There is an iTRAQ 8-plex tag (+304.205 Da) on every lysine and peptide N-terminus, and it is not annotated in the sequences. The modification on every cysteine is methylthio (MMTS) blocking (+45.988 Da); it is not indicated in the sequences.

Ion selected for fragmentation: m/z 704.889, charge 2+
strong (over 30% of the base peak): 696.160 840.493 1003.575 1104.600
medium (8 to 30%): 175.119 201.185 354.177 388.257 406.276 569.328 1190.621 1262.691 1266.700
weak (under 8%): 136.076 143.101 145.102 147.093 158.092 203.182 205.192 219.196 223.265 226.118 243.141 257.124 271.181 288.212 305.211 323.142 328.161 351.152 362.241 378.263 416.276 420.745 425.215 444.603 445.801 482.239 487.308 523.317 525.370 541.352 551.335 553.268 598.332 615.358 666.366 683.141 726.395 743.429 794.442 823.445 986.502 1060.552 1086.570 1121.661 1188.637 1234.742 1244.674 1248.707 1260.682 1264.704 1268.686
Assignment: TYPQQAGAIR
Est. probability: 90%
PTMs: only the fixed ones
Formula: C55[13C]7H101N18[15N]O18
Calculated mass: 1407.7777 Da
Explained intensity: 64%
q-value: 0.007
Observed mass: 1407.763 Da
Residues whose order the peaks leave open: G7-A8
Fragment annotation: 175.119 is y1 | 288.212 is y2 | 416.276 is y4 | 487.308 is y5 | 615.358 is y6 | 743.429 is y7 | 840.493 is y8 | 420.745 is y8 2+ | 1003.575 is y9 | 406.276 is b1 | 569.328 is b2 | 666.366 is b3 | 794.442 is b4 | 1234.742 is b9 | 158.092 is y1-NH3 | 271.181 is y2-NH3 | 598.332 is y6-NH3 | 726.395 is y7-NH3 | 823.445 is y8-NH3 | 986.502 is y9-NH3 | 551.335 is b2-H2O | 1104.600 is b8-NH3 | 378.263 is a1 | 541.352 is a2 | 226.118 is internal PQ | 257.124 is internal QQ | 354.177 is internal PQQ | 425.215 is internal PQQA | 482.239 is internal PQQAG | 136.076 is imm(Y)

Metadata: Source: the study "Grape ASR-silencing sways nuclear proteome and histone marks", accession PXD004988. This one is from Vitis vinifera. The study examines how RNAi knockdown of the grape ASR gene VvMSA affects the nuclear proteome of embryogenic cells. Nuclear proteins from wild-type and VvMSA-RNAi cells, four biological replicates each, were split into three sequential extraction fractions. Each fraction set was compared by iTRAQ 8-plex after SCX peptide fractionation. The sample: strain: 41B embryogenic cell line; material: nuclei of embryogenic suspension cells; medium: half-strength MS medium with glycerol, maltose and naphthoxyacetic acid; extract: NaCl fraction (nucleosolic proteins); itraq mix: wild type (4 channels) and VvMSA-RNAi (4 channels). Protein cleavage by trypsin. Measurements were performed with LTQ Orbitrap Velos as the instrument.